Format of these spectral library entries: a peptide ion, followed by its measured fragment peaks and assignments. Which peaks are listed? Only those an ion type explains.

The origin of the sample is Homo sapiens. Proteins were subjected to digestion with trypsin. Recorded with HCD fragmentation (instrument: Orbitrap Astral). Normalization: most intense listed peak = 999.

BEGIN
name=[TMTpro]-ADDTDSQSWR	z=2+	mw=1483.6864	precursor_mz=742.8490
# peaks
158.093 ... 139 <y1-17>
175.120 ... 321 <y1>
361.199 ... 85 <y2>
491.279 ... 265 <b2>
559.263 ... 239 <y4-17>
645.313 ... 90 <y5-18>
663.323 ... 999 <y5>
822.375 ... 291 <b5>
861.383 ... 160 <y7-18>
879.391 ... 363 <y7>
994.419 ... 328 <y8>
END
Certainty: 0.99

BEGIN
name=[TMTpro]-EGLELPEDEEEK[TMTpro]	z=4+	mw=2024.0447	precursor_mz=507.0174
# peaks
199.107 ... 211 <PE-28 internal>
226.163 ... 47 <y1^2>
227.066 ... 49 <ED-18 internal>
227.102 ... 209 <PE internal>
241.081 ... 84 <EE-18 internal>
245.076 ... 103 <ED internal>
259.091 ... 56 <EE internal>
281.678 ... 104 <y2-18^2>
305.214 ... 141 <intact tag>
324.118 ... 41 <PED-18 internal>
342.129 ... 486 <PED internal>
356.107 ... 45 <EDE-18 internal>
374.119 ... 59 <EDE internal>
434.257 ... 109 <b1>
451.320 ... 986 <y1>
471.169 ... 233 <PEDE internal>
491.279 ... 419 <b2>
562.350 ... 116 <y2-18>
576.366 ... 131 <a3>
580.362 ... 225 <y2>
581.283 ... 93 <y7-18^2>
590.286 ... 394 <y7^2>
600.212 ... 123 <PEDEE internal>
604.361 ... 357 <b3>
646.834 ... 49 <y8^2>
691.389 ... 41 <y3-18>
705.413 ... 84 <a4>
709.406 ... 107 <y3>
729.256 ... 76 <PEDEEE internal>
733.404 ... 999 <b4>
846.486 ... 352 <b5>
953.474 ... 113 <y5>
END
Certainty: 0.99